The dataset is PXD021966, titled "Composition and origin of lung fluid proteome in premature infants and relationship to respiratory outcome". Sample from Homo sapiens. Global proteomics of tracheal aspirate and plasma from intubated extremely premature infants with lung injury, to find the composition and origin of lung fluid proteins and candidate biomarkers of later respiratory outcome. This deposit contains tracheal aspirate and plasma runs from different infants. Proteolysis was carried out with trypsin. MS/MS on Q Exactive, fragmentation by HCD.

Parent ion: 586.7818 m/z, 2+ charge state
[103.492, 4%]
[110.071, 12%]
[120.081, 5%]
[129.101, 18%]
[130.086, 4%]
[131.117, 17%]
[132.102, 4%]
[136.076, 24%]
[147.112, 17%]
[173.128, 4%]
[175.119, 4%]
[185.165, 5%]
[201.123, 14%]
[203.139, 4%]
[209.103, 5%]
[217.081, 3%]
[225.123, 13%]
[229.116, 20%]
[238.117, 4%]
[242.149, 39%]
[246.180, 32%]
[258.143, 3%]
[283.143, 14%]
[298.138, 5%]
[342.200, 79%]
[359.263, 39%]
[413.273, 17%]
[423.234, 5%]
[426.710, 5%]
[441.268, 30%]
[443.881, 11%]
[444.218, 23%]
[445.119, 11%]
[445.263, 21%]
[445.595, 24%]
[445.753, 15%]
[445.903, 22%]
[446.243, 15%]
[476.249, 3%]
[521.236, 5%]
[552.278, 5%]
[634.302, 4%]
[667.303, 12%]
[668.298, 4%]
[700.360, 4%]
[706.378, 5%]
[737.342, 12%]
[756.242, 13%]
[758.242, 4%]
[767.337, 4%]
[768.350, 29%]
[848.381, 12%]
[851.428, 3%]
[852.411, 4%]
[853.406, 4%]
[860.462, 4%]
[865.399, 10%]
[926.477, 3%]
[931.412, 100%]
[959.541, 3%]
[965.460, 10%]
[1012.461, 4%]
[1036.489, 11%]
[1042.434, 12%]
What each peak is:
- y1, 175.119
- y3, 423.234
- y4, 552.278
- y5, 667.303
- y6, 768.350
- y7, 931.412
- b2, 242.149
- y8-H2O(2+), 521.236
- b2-NH3, 225.123
- imm F, 120.081
- imm Y, 136.076
Candidate sequences:
1. LQYTDETFR | 0.99
Mods: none
Elemental formula: C52H77N13O18
Monoisotopic mass: 1171.5510 Da
Precursor error: -1.6 ppm
Share of listed intensity explained: 28%
Cleavages seen: 6 of 8
Species: Homo sapiens
Precursor neutral mass: 1171.549 Da
Stretches of unproven order: L1-Q2, T7-F8